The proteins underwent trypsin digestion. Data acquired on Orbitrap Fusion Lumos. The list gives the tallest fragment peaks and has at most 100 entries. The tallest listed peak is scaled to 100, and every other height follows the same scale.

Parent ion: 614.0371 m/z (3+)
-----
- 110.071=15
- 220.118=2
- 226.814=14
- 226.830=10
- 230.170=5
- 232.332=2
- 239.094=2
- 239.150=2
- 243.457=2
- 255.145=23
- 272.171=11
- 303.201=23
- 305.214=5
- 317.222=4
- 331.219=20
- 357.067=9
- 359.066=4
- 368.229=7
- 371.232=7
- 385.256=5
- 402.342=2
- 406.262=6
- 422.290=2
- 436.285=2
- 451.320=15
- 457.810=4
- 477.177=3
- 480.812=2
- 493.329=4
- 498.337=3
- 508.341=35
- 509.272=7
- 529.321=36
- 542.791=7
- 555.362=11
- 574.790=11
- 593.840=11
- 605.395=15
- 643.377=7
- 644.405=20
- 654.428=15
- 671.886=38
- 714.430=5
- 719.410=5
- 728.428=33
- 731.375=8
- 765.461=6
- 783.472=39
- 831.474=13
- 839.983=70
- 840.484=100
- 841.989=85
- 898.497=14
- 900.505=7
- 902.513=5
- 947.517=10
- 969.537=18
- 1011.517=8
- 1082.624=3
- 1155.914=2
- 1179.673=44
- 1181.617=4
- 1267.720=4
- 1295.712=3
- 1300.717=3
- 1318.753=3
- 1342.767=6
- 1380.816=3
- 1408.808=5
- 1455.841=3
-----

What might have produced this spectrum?
(tmtpro)-TVRPIAN(deam)EVGILPR
Chance of being right: 0.85
Could also be: (tmtpro)-TVRPIAN(deam)EVGLLPR, 0.10

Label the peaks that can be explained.
1179.673 is y11, 783.472 is y7, 671.886 is b10^2, 529.321 is b7^2, 728.428 is b11^2, 255.145 is y2-NH3, 644.405 is b3-NH3, 331.219 is b3^2, 969.537 is y9, 654.428 is y6, 898.497 is y8, 555.362 is y5, 272.171 is y2, 593.840 is b8^2, 371.232 is b4-NH3^2, 643.377 is b9^2, 368.229 is y3-NH3, 765.461 is y7-H2O, 1342.767 is b10, 406.262 is b1, 385.256 is y3, 305.214 is whole tag, 1267.720 is b9-H2O, 1318.753 is y12-NH3, 498.337 is y4, 1082.624 is y10, 1455.841 is b11, 436.285 is b5^2